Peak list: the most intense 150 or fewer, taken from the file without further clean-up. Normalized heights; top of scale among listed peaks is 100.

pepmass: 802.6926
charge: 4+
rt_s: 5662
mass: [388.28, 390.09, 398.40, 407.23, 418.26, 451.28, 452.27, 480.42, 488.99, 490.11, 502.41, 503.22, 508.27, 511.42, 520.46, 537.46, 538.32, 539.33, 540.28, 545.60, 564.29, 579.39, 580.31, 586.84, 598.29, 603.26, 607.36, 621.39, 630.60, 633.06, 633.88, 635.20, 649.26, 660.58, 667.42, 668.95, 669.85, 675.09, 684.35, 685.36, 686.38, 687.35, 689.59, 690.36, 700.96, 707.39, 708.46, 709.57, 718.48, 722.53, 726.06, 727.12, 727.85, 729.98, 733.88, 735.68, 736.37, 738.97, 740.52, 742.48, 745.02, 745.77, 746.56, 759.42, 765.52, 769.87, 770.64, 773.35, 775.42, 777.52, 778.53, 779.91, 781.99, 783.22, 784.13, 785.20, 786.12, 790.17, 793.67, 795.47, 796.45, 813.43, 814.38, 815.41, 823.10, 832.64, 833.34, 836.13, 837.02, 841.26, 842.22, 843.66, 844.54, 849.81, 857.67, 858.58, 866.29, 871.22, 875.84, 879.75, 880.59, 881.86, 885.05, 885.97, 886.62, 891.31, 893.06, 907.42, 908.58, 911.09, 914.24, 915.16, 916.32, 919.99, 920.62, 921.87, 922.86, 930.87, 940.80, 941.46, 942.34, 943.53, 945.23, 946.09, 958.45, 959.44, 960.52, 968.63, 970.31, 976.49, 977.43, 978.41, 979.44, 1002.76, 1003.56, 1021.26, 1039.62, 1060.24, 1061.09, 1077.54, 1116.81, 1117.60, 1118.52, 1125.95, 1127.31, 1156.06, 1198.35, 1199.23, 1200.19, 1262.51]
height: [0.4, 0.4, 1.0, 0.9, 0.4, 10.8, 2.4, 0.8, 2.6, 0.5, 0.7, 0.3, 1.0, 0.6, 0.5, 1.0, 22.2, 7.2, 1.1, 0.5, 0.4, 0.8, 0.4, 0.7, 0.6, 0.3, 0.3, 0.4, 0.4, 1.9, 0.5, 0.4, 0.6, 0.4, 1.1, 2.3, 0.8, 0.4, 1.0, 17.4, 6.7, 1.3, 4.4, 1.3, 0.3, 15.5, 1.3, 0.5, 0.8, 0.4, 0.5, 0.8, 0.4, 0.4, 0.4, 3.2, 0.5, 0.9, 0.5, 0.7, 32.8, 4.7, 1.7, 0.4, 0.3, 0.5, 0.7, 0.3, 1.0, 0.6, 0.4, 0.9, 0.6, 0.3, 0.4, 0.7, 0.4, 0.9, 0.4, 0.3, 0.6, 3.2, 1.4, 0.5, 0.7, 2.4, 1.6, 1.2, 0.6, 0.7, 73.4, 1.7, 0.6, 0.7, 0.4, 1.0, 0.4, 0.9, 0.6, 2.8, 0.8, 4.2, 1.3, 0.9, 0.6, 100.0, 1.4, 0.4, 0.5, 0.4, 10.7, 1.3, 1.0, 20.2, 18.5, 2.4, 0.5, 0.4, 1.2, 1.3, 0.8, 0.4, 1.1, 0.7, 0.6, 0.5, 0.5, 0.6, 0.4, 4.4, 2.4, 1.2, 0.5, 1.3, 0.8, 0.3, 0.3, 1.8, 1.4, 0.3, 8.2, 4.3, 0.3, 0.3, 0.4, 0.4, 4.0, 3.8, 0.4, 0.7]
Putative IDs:
1. [TMTpro]-IRPGGVHQDLPLGLMDDIYQFSK[TMTpro] [99%]
Elemental formula: C133[13C]14H233N33[15N]4O40S
Calculated mass: 3206.7407 Da
Precursor mass error: +0.2 ppm
Bonds covered: 8 of 22
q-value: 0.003
Protein: NADH dehydrogenase [ubiquinone] iron-sulfur protein 2, mitochondrial (NDUFS2, O75306)
Position in protein: 227-249
Organism: Homo sapiens
Peptide ends: one end was not made by the enzyme
Marked peaks:
ion	m/z
y1	451.28
y1 13C	452.27
y2	538.32
y2 13C	539.33
y3	685.36
y3 13C	686.38
b10²⁺	689.59
b17³⁺	707.39
b18³⁺	745.02
y4	813.43
y4 13C	814.38
b20³⁺	842.22
b14²⁺	879.75
b22³⁺	919.99
y5	976.49
y5 13C	977.43
b18²⁺	1116.81
b19²⁺	1198.35

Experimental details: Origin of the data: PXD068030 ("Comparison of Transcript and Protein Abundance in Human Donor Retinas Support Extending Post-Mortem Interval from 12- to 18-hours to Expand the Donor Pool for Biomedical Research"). The specimen is from Homo sapiens. Recorded for this sample: material: retina (macular punch inferior to fovea); mixed in multiplex: post-mortem interval 12 h and 18 h, 7 donors; fraction: high pH fraction 31% acetonitrile. The digest was prepared with trypsin. Instrument used: Orbitrap Eclipse. Fragmentation used: CID. Fragment m/z values are accurate only to about 0.5.